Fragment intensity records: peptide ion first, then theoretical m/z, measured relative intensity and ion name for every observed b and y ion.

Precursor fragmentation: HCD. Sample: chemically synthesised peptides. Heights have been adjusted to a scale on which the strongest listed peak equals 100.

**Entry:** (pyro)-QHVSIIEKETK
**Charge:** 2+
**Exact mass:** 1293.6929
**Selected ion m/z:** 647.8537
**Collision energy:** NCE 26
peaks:
147.113(14) (y1)
248.160(28) (y2)
249.098(100) (b2)
348.167(40) (b3)
377.203(6) (y3)
435.199(20) (b4)
505.298(12) (y4)
548.283(11) (b5)
634.341(22) (y5)
661.367(11) (b6)
747.425(44) (y6)
790.409(7) (b7)
860.509(14) (y7)
918.504(5) (b8)
947.541(58) (y8)
1047.547(21) (b9)
1148.595(7) (b10)
$$$$

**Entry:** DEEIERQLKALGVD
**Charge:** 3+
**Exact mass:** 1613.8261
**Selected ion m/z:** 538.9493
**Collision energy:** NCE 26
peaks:
134.045(87) (y1)
233.113(5) (y2)
245.077(48) (b2)
290.135(1) (y3)
374.119(28) (b3)
386.677(1) (b6^2)
403.219(2) (y4)
450.707(1) (b7^2)
474.256(1) (y5)
487.203(5) (b4)
500.301(4) (y9^2)
564.822(18) (y10^2)
571.296(2) (b9^2)
602.351(4) (y6)
606.815(4) (b10^2)
616.246(1) (b5)
621.364(36) (y11^2)
663.357(4) (b11^2)
685.886(100) (y12^2)
691.867(24) (b12^2)
715.435(2) (y7)
741.402(19) (b13^2)
750.407(3) (y13^2)
772.347(4) (b6)
900.406(5) (b7)
1013.490(25) (b8)
1141.585(2) (b9)
$$$$

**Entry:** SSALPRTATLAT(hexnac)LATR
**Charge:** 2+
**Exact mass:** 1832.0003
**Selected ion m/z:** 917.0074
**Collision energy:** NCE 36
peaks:
175.071(6) (b2)
175.119(84) (y1)
246.108(100) (b3)
276.167(6) (y2)
347.204(16) (y3)
359.193(9) (b4)
460.288(5) (y4)
499.785(5) (b10^2)
612.346(24) (b6)
713.394(7) (b7)
737.915(77) (y12^2)
764.415(5) (y5)
784.431(23) (b8)
794.457(33) (y13^2)
829.975(6) (y14^2)
835.452(8) (y6)
885.479(8) (b9)
948.536(7) (y7)
1049.584(24) (y8)
1069.600(14) (b11)
1120.621(27) (y9)
1221.668(51) (y10)
1474.822(6) (y12)
1658.896(7) (b15)
$$$$

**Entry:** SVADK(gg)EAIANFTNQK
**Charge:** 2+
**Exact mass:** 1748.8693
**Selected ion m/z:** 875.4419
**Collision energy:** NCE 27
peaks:
147.113(7) (y1)
187.108(19) (b2)
258.145(15) (b3)
275.171(10) (y2)
373.172(8) (b4)
389.214(16) (y3)
490.262(24) (y4)
615.310(13) (b5)
637.330(27) (y5)
689.360(11) (y11^2)
738.360(5) (b13^2)
744.352(18) (b6)
746.873(17) (y12^2)
751.373(42) (y6)
782.392(30) (y13^2)
815.389(23) (b7)
822.410(100) (y7)
928.473(22) (b8)
935.495(47) (y8)
999.511(16) (b9)
1006.532(62) (y9)
1135.574(52) (y10)
1260.622(6) (b11)
1361.670(6) (b12)
1377.712(7) (y11)
1492.739(6) (y12)
1563.776(7) (y13)
$$$$